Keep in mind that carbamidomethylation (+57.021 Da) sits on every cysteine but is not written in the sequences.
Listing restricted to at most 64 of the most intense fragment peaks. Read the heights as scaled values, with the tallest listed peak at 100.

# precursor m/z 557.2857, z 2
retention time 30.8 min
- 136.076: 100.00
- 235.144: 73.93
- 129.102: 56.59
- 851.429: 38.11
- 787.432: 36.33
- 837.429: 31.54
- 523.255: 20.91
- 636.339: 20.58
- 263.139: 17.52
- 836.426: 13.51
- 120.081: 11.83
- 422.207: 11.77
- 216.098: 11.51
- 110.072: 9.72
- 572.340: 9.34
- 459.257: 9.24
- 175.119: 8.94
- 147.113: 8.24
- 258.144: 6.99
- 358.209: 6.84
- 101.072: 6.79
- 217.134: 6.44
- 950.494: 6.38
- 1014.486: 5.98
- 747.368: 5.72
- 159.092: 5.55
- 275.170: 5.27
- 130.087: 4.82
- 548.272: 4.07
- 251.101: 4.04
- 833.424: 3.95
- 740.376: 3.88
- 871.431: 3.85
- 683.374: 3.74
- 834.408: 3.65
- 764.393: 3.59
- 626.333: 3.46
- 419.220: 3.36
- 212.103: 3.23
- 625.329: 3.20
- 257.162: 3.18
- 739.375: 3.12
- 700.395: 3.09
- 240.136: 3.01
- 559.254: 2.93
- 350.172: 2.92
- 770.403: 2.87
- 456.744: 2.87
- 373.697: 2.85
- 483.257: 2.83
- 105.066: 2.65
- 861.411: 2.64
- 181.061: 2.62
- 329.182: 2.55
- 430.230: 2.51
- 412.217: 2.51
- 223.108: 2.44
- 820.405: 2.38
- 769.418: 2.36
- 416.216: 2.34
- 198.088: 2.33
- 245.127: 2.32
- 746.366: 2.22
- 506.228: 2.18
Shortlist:
#1 VYSQLTM[+15.9949]QK: very high, 99%
Modifications: oxidation on M7
Formula: C48H80N12O16S
Precursor error: +2.9 ppm
Matched intensity: 77%
Bond coverage: 8 of 8
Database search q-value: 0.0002
Stretches of unproven order: none
Fragment annotation:
136.076 → imm(Y)
235.144 → a2
129.102 → y1-18
851.429 → y7
787.432 → y7-64
523.255 → y4
636.339 → y5
263.139 → b2
422.207 → y3
216.098 → int. SQ
572.340 → y5-64
459.257 → y4-64
147.113 → y1
258.144 → y2-17
358.209 → y3-64
101.072 → imm(Q)
950.494 → y8-64
1014.486 → y8
747.368 → y6-17
275.170 → y2
130.087 → y1-17
251.101 → int. YS
833.424 → y7-18
834.408 → y7-17
764.393 → y6
257.162 → y2-18
700.395 → y6-64
350.172 → b3
373.697 → y6-18^2+
329.182 → int. SQL
430.230 → int. SQLT
223.108 → int. YS-28
198.088 → int. SQ-18
245.127 → b2-18
506.228 → y4-17

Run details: Sample origin: Homo sapiens. Sample conditions: strain: VCaP; material: prostate cancer cell line. The proteins were cleaved with trypsin. Recorded with HCD fragmentation (instrument: Q Exactive Plus).